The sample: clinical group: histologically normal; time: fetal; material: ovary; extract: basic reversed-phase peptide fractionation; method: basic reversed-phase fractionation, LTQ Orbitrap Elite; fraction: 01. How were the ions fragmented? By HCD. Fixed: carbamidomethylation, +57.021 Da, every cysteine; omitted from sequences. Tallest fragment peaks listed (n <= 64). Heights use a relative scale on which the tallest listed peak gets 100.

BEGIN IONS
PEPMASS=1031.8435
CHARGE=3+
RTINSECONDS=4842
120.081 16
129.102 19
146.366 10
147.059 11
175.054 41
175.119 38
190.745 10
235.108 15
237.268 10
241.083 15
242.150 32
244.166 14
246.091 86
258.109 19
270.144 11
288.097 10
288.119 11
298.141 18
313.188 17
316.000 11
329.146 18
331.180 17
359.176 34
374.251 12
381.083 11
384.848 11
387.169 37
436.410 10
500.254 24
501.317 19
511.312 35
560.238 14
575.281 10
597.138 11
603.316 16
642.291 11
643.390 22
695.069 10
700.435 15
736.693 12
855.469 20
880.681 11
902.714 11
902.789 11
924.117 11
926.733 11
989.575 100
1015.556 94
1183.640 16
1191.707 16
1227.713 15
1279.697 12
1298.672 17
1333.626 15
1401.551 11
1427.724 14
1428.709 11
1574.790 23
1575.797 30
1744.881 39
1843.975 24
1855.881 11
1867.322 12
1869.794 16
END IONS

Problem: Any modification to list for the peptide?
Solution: Yes, carbamylation on the N-terminus.

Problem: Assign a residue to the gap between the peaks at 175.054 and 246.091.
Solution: Taking the difference yields 71.037, in agreement with alanine (A), residue mass 71.037.

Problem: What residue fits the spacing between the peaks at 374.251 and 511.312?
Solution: Gap 137.061: histidine (H), residue mass 137.059.

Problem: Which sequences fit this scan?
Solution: [Carbamyl]-MALQEASEAYLVGLFEDTNLCAIHAKR
Chance of being right: 99%

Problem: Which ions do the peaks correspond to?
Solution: [(175.119, "y1"), (374.251, "y3"), (511.312, "y4"), (855.469, "y7"), (1183.640, "y10"), (1298.672, "y11"), (1427.724, "y12"), (1574.790, "y13"), (1744.881, "y15"), (1843.975, "y16"), (175.054, "b1"), (246.091, "b2"), (359.176, "b3"), (147.059, "a1"), (331.180, "a3"), (288.119, "int. EAS"), (313.188, "int. ALQ"), (329.146, "int. QEA"), (120.081, "imm(F)"), (1575.797, "y13 M+1")]

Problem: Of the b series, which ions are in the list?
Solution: b1, b2 and b3.